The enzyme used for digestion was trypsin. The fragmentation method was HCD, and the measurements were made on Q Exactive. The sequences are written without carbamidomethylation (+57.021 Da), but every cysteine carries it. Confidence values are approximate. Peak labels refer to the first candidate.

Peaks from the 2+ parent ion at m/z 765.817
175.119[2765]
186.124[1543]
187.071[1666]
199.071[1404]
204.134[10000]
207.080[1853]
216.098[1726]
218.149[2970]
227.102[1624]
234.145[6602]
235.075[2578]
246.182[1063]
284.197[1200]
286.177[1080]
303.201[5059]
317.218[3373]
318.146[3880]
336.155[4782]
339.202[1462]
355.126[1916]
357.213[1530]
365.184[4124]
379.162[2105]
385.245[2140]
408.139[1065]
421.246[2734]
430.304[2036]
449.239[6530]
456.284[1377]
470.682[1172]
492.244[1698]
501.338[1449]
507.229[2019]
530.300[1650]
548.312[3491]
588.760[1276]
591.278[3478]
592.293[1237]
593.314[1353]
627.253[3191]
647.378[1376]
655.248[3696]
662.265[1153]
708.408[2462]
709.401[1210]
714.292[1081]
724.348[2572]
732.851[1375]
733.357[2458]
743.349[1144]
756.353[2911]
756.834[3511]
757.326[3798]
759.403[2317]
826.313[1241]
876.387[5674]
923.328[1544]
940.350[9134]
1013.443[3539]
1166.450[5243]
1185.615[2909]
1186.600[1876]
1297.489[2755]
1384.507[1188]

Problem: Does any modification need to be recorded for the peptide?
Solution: Yes, it carries cyclisation to pyroglutamate on the N-terminus.

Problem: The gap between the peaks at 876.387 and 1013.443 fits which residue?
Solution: Measured gap 137.056 versus residue mass 137.059: a match to histidine (H).

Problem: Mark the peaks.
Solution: 234.145 -> y2 +SK; 365.184 -> y3 +M; 591.278 -> y5 +PE; 876.387 -> y8 +GNN; 1013.443 -> y9 +H; 507.229 -> y9++; 588.760 -> y10++ +Y; 355.126 -> b4; 655.248 -> b6 +YH; 826.313 -> b8 +GN; 940.350 -> b9 +N; 470.682 -> b9++; 1166.450 -> b11 +PE; 1297.489 -> b12 +M; 1384.507 -> b13 +S; 923.328 -> b9-NH3; 627.253 -> a6

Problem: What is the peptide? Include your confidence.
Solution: [Gln->pyro-Glu]-QGGEYHGNNPEMSK
Conf.: 0.99

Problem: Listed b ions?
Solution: b4, b6, b8, b9, b11, b12 and b13.

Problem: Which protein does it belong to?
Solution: glutamate synthase (ferredoxin) (LOC104241431, A0A1U7Y601, Nicotiana sylvestris), residues 899 to 912; the same sequence is also encoded elsewhere (other genes: 3).

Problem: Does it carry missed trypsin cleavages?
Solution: Missed cleavages: none.